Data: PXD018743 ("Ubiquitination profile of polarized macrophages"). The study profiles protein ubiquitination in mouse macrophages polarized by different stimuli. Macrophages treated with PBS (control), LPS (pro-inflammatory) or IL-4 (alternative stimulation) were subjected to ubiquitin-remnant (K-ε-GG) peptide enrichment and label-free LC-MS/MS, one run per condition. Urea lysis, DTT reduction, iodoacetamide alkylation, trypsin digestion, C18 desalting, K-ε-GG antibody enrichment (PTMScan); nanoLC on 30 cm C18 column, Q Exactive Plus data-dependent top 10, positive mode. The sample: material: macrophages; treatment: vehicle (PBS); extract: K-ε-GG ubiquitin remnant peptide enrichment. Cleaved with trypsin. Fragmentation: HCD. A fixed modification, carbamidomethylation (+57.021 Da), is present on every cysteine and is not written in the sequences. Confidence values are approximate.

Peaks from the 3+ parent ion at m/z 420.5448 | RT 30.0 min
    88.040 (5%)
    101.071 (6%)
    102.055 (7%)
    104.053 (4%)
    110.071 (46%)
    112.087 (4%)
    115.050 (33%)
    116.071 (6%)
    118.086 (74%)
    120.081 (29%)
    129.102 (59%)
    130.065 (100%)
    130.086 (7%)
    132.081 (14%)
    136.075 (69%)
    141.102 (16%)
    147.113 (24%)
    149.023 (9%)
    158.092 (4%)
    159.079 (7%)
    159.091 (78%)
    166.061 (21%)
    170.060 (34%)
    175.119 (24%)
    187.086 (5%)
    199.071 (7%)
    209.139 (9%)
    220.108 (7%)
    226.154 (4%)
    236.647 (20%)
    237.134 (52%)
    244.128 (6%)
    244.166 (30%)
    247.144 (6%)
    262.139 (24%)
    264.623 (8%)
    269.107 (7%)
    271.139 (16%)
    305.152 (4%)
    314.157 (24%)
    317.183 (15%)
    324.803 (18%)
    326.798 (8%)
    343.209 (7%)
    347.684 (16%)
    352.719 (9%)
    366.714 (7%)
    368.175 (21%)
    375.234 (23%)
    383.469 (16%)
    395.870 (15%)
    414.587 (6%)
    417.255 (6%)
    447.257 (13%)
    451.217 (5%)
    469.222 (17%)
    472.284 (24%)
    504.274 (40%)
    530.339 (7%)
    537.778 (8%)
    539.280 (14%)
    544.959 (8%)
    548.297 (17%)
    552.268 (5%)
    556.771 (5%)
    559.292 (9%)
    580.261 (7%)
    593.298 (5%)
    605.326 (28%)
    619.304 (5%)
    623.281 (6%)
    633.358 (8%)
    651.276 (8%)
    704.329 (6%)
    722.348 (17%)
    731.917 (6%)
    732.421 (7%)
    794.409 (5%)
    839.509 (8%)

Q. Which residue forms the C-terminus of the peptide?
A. K, lysine.

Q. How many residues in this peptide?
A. The peptide has 9 residues.

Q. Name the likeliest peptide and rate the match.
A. {"VHMTWTK(gg)DK": "99%"}

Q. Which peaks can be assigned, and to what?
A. 88.04 immonium D, 104.05 immonium M, 110.07 immonium H, 129.10 y1-18, 130.09 y1-17, 147.11 y1, 159.09 immonium W, 209.14 a2, 237.13 b2, 244.13 y2-18, 262.14 y2, 368.18 b3, 469.22 b4, 504.27 y3, 605.33 y4

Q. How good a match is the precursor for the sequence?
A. theoretical_mz=420.5449; error=-0.2 ppm.

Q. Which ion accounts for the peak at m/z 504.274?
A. That's y3 at m/z 504.274, in other words the last 3 residues (KDK), charge 1+.